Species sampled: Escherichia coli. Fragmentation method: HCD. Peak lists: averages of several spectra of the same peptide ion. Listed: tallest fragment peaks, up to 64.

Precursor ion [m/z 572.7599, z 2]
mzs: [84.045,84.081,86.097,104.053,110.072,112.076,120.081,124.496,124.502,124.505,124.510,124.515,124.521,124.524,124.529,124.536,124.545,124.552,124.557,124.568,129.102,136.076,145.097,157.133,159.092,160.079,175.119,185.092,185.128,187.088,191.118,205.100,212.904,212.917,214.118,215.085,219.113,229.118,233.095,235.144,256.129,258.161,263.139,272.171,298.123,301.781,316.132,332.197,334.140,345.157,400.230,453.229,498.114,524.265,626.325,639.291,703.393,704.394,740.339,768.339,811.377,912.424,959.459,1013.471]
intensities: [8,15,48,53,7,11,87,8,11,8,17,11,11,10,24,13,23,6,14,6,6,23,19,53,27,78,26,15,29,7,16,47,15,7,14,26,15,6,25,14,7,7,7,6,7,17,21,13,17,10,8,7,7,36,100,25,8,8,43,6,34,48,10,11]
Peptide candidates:
1. MTTATDAFMR (confidence 99%)
Mods: none
Formula: C47H77N13O16S2
Theoretical neutral mass: 1143.5053 Da
Explained intensity: 38%
Backbone bonds with an ion: 8 of 9
Residues the ladder does not order: F8-M9
Matched peaks: {"y1": 175.119, "y3": 453.229, "y4": 524.265, "y5": 639.291, "y6": 740.339, "y7": 811.377, "y8": 912.424, "y9": 1013.471, "b2": 233.095, "b3": 334.140, "b2-H2O": 215.085, "b3-H2O": 316.132, "a2": 205.100, "immonium M": 104.053, "immonium F": 120.081}